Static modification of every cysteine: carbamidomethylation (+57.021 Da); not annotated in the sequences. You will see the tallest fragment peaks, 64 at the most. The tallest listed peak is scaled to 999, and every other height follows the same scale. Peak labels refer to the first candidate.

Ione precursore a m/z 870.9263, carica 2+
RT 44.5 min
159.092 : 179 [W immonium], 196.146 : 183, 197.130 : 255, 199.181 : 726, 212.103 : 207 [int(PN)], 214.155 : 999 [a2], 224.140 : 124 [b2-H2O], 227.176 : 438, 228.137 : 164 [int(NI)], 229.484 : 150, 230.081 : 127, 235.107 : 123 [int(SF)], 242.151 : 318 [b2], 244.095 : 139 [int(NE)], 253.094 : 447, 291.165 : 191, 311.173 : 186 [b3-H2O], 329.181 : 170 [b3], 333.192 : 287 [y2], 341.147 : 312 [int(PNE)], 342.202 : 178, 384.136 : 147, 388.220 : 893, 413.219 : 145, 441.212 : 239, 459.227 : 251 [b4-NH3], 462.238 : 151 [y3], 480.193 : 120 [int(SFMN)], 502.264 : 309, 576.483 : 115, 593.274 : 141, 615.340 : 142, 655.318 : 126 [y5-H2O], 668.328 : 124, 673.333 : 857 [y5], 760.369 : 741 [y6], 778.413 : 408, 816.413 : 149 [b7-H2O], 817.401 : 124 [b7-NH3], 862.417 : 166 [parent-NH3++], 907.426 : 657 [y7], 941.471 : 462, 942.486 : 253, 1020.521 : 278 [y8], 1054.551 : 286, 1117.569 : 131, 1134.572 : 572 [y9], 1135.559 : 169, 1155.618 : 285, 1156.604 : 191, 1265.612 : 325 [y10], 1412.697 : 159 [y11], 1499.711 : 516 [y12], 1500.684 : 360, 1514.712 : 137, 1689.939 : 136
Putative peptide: QISFMNIFSPNEWK
Probability: 99%
Other possibilities: none in contention
Monoisotopic mass: 1739.8341 Da; Backbone bonds with an ion: 10 of 13
Probably co-isolated: LLDNETLYYLNPSGK, 2+, precursor 870.45. Ions: b2 227.176, b3 342.202, y4 388.220, y5 502.264, y7 778.413, y10 1155.618

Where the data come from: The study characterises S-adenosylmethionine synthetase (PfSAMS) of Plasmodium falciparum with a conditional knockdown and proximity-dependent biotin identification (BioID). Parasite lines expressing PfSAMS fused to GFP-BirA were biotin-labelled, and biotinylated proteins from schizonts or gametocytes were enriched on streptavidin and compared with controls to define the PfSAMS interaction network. Recorded for this sample: organism: Plasmodium falciparum; strain: NF54; extract: streptavidin pull-down of biotinylated proteins; method: nanoLC-MS/MS Orbitrap Exploris 480 DDA positive mode. Protein digestion was performed with trypsin. The experiment used HCD for fragmentation.